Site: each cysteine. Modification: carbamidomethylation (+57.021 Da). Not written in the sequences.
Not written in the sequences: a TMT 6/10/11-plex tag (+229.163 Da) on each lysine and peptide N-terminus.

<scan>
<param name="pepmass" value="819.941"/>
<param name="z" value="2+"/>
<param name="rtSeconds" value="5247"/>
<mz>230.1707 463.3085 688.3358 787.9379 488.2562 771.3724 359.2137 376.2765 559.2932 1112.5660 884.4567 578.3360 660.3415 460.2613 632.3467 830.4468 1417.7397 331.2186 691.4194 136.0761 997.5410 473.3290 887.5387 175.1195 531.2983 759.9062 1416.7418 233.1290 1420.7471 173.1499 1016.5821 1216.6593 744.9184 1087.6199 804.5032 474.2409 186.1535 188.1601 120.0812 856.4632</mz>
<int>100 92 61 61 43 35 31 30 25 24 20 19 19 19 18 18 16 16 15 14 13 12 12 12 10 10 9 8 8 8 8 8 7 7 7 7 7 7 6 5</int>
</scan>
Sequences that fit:
1. EEAEM[Oxidation]ILDSK (confidence 0.99)
Modifications: oxidation on M5; Formula: C64[13C]8H121N13[15N]2O25S; Intensity explained: 80%; Cleavages seen: 9 of 9; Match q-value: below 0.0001; Protein: Nesprin-1 (Syne1, Q6ZWR6); Protein positions: 1257-1266
Fragment assignments: 230.1707: tag ion, 331.2186: a1+, 359.2137: b1+, 376.2765: y1+, 460.2613: a2+, 463.3085: y2+, 488.2562: b2+, 531.2983: a3+, 559.2932: b3+, 578.3360: y3+, 660.3415: a4+, 688.3358: b4+, 691.4194: y4+, 771.3724: b5-CH4SO+, 787.9379: parent-CH4SO++, 804.5032: y5+, 884.4567: b6-CH4SO+, 887.5387: y6-CH4SO+, 997.5410: b7-CH4SO+, 1016.5821: y7-CH4SO+, 1087.6199: y8-CH4SO+, 1112.5660: b8-CH4SO+, 1216.6593: y9-CH4SO+

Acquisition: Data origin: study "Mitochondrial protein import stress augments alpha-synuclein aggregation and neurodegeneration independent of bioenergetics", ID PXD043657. Sample source (organism): Mus musculus. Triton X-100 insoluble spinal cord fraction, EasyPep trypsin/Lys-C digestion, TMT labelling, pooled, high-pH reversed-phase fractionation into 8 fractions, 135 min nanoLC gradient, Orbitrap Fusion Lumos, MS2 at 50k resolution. Conditions of this sample: material: spinal cord, Triton X-100 insoluble fraction; extract: 0.5% Triton X-100 insoluble fraction. Protease: trypsin. Instrument used: Orbitrap Fusion Lumos.